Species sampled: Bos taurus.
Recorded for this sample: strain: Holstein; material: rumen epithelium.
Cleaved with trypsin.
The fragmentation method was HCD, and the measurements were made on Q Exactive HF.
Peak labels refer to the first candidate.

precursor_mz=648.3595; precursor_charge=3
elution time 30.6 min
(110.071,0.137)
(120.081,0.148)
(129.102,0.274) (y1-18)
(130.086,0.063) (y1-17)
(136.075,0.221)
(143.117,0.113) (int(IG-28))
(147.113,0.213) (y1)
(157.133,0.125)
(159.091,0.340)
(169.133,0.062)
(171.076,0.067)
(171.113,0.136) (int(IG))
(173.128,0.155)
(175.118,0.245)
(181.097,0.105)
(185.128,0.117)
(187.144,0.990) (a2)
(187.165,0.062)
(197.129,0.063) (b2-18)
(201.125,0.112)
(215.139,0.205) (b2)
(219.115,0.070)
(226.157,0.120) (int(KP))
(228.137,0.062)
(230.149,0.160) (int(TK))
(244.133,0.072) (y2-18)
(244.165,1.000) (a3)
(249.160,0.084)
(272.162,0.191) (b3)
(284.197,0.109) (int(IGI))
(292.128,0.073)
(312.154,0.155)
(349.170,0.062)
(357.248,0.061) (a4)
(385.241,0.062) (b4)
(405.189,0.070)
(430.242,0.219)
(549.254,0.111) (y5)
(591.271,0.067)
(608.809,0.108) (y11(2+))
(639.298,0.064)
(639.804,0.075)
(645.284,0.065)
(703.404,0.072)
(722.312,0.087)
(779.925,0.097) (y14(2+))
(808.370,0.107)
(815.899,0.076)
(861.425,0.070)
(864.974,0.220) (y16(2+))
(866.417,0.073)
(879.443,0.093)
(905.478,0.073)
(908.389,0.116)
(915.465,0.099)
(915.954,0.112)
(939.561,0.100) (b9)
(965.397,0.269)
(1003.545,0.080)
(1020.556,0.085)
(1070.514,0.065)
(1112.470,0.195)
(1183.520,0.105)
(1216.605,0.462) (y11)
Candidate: TIGILTKPDLVDKGTEDK
Confidence: fairly confident
PTMs: none | Monoisotopic mass: 1942.0623 Da | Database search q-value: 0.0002 | Neutral mass: 1942.057 Da | Order not fixed by the main ion series: T1-I2, L5-K7, P8-D9, L10-K13, G14-D17
Probably co-isolated: IAFGGEMDEATR, charge 2, m/z 648.79; its peaks: y1 at 175.118 | b2 at 185.128 | y5 at 591.271 | y6 at 722.312 | y9 at 965.397 | y10 at 1112.470